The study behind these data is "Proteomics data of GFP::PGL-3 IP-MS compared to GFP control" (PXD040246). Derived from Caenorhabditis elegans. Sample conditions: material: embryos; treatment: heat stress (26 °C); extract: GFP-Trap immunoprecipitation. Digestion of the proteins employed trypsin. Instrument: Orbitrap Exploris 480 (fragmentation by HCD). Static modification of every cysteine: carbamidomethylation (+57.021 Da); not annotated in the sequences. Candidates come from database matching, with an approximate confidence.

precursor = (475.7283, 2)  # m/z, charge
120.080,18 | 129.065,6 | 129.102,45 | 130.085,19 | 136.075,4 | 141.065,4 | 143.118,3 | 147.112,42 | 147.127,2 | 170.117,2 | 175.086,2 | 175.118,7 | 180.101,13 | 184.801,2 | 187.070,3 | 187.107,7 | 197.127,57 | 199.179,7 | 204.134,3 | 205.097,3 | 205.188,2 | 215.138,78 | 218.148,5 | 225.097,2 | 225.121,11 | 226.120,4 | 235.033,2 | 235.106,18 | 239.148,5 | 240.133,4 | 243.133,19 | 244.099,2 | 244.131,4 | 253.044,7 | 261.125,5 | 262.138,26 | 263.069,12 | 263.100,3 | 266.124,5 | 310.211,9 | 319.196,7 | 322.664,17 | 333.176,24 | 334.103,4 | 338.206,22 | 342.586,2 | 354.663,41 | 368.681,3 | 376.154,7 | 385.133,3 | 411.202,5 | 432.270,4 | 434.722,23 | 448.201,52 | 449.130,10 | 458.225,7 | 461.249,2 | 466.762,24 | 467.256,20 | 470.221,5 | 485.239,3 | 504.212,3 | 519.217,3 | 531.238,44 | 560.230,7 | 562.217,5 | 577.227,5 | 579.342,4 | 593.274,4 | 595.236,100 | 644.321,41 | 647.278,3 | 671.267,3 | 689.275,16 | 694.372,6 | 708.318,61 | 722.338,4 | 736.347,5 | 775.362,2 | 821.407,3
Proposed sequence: ELIM[Oxidation]DADK (confident)
Modified residues: oxidation on M4 | Calculated monoisotopic mass: 949.4426 Da | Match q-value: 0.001 | Protein: Protein disulfide-isomerase (pdi-3, G5ED07) | Location: 374-381 | Species: Caenorhabditis elegans | Neutral mass: 949.442 Da | Order not shown by the fragments: none
Assigned peaks:
ion	m/z
y1	147.112
y2	262.138
y3	333.176
y4	448.201
y5	595.236
y6	708.318
y6++	354.663
y7	821.407
y7++	411.202
b2	243.133
y1-H2O	129.102
y1-NH3	130.085
y5-CH4SO	531.238
y5-H2O	577.227
y6-CH4SO	644.321
y6-CH4SO++	322.664
b2-H2O	225.121
b3-H2O	338.206
b4-H2O	485.239
a2	215.138
internal-DA	187.070
internal-IM[Oxidation]	261.125
internal-M[Oxidation]D	263.069
internal-M[Oxidation]DA	334.103
internal-IM[Oxidation]D	376.154
internal-M[Oxidation]DAD	449.130